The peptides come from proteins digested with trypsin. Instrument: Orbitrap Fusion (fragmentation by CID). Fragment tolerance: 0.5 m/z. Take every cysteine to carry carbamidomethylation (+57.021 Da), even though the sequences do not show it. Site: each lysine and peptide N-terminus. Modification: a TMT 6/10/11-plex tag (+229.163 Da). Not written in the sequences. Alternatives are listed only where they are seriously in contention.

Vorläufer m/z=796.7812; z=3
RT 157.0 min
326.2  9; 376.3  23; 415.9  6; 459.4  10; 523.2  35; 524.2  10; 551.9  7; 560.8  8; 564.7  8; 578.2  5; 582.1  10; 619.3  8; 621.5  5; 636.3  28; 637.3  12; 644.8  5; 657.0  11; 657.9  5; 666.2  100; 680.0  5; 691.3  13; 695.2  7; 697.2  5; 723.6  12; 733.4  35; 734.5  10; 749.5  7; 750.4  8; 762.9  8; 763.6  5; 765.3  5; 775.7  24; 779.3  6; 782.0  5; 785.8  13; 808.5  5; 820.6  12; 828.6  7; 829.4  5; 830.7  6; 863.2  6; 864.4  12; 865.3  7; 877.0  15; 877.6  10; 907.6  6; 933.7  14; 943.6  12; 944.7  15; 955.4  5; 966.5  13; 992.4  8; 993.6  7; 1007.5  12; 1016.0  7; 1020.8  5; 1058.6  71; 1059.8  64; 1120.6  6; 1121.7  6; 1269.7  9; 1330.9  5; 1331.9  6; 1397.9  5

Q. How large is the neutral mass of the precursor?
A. Multiplying (m/z − 1.00728) by 3 gives a neutral mass of 2387.322 Da.

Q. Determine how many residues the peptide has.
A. The peptide has 16 residues.

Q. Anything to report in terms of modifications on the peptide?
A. Yes, oxidation on M15.

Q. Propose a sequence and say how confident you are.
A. {"EFLNPLDPIQQDLLM(+15.99)K": "99%"}

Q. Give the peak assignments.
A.
| m/z | ion |
|---|---|
| 666.2 | y9^2+ |
| 1058.6 | b7 |
| 733.4 | b4 |
| 523.2 | y2 |
| 636.3 | y3 |
| 376.3 | y1 |
| 933.7 | b14^2+ |
| 864.4 | y5 |
| 820.6 | b12^2+ |
| 943.6 | b6 |
| 723.6 | y10^2+ |
| 1007.5 | b15^2+ |
| 637.3 | y3 iso1 |
| 657.0 | y9-H2O^2+ |
| 734.5 | b4 iso1 |
| 524.2 | y2 iso1 |
| 560.8 | y7^2+ |
| 762.9 | b11^2+ |
| 749.5 | y4 |
| 828.6 | y12^2+ |
| 1016.0 | y15^2+ |
| 865.3 | y5 iso1 |
| 1120.6 | y7 |
| 578.2 | b8^2+ |
| 1330.9 | y9 |